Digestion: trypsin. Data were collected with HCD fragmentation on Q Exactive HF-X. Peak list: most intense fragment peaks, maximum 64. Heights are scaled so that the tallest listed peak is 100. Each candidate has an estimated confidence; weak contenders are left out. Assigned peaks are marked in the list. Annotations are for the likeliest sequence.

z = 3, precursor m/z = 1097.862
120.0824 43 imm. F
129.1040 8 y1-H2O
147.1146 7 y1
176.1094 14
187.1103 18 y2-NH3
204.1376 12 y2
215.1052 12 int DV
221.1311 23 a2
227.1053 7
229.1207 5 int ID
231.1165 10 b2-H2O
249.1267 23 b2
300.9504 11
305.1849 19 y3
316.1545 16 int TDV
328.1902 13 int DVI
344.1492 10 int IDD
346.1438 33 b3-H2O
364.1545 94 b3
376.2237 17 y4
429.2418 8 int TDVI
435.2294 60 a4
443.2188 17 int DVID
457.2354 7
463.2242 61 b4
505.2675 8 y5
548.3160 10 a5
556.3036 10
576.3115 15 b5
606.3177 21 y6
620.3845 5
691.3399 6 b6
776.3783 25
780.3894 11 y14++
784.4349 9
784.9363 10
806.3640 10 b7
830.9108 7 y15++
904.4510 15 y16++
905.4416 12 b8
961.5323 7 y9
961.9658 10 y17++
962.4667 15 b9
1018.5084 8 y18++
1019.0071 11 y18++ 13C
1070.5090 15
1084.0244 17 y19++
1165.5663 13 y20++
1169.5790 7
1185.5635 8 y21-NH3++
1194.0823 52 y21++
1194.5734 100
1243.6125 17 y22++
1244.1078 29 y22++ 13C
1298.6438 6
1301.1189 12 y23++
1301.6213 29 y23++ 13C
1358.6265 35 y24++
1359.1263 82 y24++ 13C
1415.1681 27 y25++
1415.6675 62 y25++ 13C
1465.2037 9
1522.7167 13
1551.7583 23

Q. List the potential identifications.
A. FTDVIDDVGYMIDFTPRDDDELITEATGK - 99%